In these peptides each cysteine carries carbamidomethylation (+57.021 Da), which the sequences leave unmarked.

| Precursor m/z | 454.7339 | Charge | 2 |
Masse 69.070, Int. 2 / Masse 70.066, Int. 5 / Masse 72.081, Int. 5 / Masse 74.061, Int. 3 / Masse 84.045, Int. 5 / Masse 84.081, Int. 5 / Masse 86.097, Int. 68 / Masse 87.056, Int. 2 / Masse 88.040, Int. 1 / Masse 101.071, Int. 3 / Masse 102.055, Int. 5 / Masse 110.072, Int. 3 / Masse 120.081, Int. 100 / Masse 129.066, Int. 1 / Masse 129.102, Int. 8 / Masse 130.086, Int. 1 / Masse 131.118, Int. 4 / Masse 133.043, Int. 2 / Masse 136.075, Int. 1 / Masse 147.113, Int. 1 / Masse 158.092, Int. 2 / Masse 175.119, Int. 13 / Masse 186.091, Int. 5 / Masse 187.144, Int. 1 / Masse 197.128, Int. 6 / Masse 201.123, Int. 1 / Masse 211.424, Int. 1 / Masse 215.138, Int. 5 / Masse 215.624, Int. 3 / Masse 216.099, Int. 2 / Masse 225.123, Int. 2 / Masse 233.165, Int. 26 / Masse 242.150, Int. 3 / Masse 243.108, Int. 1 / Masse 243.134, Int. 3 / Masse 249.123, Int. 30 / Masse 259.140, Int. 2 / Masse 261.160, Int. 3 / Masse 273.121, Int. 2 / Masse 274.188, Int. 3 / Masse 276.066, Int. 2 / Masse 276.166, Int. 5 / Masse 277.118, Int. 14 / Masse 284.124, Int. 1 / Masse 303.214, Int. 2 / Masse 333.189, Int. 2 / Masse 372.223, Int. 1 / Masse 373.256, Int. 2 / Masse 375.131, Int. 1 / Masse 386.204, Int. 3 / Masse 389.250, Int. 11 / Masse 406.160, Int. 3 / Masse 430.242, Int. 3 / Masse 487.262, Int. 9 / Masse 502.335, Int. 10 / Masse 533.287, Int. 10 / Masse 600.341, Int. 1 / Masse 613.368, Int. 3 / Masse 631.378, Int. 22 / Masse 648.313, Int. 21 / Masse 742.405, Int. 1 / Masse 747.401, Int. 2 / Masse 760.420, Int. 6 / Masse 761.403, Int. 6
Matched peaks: V immonium = 72.081; L/I immonium = 86.097; D immonium = 88.040; F immonium = 120.081; C(cam) immonium = 133.043; y1-NH3+ = 158.092; y1+ = 175.119; a2+ = 233.165; b2+ = 261.160; y2+ = 274.188; int. DC = 276.066; y3+ = 373.256; int. DCV = 375.131; y4+ = 533.287; y5+ = 648.313; y6+ = 761.403
Matches:
1. FLDCVVR - strong, 90%
Elemental formula: C40H65N11O11S
Monoisotopic mass: 907.4586 Da
Precursor error: -5.9 ppm
Backbone bonds with an ion: 6 of 6
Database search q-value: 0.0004
From protein: Kelch-like protein 40 (Klhl40, Q9D783)
Measured neutral mass: 907.453 Da
Looks chimeric with: FEEILTR [z=2] - y2+ = 276.166; b2+ = 277.118; y3+ = 389.250; b3+ = 406.160; y4+ = 502.335; y5+ = 631.378; y6+ = 760.420

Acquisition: The sample analysed here came from Mus musculus. Protein cleavage by trypsin. Mass spectrometer Q Exactive HF, fragmentation HCD.